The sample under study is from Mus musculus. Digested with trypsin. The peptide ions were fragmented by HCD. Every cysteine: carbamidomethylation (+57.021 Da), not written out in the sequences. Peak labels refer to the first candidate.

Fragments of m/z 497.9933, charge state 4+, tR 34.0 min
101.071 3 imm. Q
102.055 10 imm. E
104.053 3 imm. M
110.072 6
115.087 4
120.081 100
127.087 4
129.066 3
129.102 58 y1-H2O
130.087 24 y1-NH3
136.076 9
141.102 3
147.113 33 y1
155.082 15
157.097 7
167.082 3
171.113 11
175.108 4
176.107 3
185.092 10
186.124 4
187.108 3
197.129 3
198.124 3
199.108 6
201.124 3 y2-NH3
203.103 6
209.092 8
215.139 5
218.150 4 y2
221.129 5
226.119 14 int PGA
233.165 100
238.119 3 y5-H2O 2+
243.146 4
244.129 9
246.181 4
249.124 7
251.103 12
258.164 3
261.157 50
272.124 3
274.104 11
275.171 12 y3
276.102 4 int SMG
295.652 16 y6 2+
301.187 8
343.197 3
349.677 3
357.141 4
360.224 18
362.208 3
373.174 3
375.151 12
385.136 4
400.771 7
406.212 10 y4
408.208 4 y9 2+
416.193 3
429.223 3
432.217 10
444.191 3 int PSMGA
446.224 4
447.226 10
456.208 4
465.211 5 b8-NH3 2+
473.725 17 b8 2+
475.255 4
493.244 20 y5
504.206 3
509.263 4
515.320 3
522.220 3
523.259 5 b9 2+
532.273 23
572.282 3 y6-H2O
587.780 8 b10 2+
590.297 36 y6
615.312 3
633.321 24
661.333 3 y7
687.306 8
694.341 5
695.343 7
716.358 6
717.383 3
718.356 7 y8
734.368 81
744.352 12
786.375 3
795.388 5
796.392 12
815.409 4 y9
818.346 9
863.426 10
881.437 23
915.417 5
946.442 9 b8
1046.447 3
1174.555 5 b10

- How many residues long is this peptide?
  Residue count: 19.

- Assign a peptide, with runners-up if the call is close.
  KMTARDQDVEPGAPSMGAK [99%]
Probable co-eluting peptide: IFTTGDVNK, charge 2, m/z 497.76; its peaks: 261.157 is y2, 360.224 is y3, 362.208 is b3, 532.273 is y5, 633.321 is y6, 734.368 is b7, 881.437 is y8